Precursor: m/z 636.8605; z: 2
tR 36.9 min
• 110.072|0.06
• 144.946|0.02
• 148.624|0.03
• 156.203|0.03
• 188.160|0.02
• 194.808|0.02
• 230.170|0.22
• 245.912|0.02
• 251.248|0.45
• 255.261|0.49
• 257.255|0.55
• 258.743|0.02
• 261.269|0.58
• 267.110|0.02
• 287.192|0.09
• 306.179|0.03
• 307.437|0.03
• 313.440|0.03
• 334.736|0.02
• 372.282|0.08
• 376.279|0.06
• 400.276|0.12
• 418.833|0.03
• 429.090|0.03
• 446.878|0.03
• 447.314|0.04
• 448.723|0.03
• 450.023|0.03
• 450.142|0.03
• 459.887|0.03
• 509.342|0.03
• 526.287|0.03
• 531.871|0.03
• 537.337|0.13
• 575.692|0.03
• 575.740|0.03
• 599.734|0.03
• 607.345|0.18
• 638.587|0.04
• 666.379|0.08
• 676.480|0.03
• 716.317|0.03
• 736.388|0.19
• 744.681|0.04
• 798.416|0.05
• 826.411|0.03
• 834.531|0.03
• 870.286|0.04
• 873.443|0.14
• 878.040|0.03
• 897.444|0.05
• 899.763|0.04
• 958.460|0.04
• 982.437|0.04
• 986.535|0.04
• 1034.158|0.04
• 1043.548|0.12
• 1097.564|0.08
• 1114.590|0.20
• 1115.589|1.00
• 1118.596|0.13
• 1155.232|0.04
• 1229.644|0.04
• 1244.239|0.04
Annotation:
y1 +K[TMT6plex]: 376.279
y2 +A: 447.314
y3 +C[Carbamidomethyl]: 607.345
y4 +E: 736.388
y5 +H: 873.443
y6 +L: 986.535
b1 +[TMT6plex]-G: 287.192
b2 +L: 400.276
b3 +H: 537.337
b4 +E: 666.379
b5 +C[Carbamidomethyl]: 826.411
b6 +A: 897.444
a2: 372.282
a3: 509.342
a5: 798.416
immonium H: 110.072
whole tag: 230.170
Hits: {"[TMT6plex]-GLHEC[Carbamidomethyl]AK[TMT6plex]": "very strong"}
Modified residues: a TMT 6/10/11-plex tag on the N-terminus, carbamidomethylation on C5 and a TMT 6/10/11-plex tag on K7; Elemental formula: C49[13C]8H95N13[15N]2O15S; Theoretical neutral mass: 1271.7062 Da; Precursor mass error: +0.2 ppm; Bond coverage: 6 of 6; Source protein: 40S ribosomal protein S12 (MGAL_10B089886, A0A8B6D961); Position in protein: 40-46; Residues the ladder does not order: none

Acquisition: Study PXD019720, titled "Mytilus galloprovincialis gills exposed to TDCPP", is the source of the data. The sample analysed here came from Mytilus galloprovincialis. Digestion of the proteins employed trypsin. Instrument for these spectra: LTQ Orbitrap Elite.